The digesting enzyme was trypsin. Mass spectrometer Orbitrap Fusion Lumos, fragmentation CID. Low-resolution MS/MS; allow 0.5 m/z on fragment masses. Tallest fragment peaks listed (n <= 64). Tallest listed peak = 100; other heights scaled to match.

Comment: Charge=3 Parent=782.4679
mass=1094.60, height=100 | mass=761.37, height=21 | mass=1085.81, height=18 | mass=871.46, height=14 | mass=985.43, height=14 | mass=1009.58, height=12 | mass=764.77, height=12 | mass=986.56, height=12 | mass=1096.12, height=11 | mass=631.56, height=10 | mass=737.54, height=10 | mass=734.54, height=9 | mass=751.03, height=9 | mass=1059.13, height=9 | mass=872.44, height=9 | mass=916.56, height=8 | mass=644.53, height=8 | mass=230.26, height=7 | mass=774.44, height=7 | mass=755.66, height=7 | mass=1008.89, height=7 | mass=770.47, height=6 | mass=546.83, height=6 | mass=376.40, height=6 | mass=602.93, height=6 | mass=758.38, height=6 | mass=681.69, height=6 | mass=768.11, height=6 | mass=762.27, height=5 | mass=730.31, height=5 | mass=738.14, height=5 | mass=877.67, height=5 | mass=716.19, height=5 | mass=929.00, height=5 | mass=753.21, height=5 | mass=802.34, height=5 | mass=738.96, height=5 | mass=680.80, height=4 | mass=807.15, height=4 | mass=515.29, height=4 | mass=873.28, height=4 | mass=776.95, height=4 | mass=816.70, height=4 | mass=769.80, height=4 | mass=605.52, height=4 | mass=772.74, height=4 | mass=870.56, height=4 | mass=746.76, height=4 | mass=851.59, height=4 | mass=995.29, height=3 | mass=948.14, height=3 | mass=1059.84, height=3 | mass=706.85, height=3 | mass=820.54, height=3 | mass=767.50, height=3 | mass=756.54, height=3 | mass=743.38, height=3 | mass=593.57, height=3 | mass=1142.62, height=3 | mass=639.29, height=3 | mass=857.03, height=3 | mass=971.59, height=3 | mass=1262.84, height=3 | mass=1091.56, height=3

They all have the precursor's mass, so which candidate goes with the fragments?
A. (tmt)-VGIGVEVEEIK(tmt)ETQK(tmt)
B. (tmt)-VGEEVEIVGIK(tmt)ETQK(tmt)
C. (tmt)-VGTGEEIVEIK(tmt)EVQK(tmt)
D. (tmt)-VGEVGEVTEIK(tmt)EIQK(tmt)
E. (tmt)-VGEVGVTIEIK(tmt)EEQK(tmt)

Candidate B.

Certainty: 99%
Annotated peaks:
y1	376.40
b3	515.29
y3	605.52
y7++	631.56
b4	644.53
y4	734.54
y9++	737.54
b5	743.38
y10++	802.34
y11++	851.59
b12++	871.46
b7 or b14++	985.43
y14++	1009.58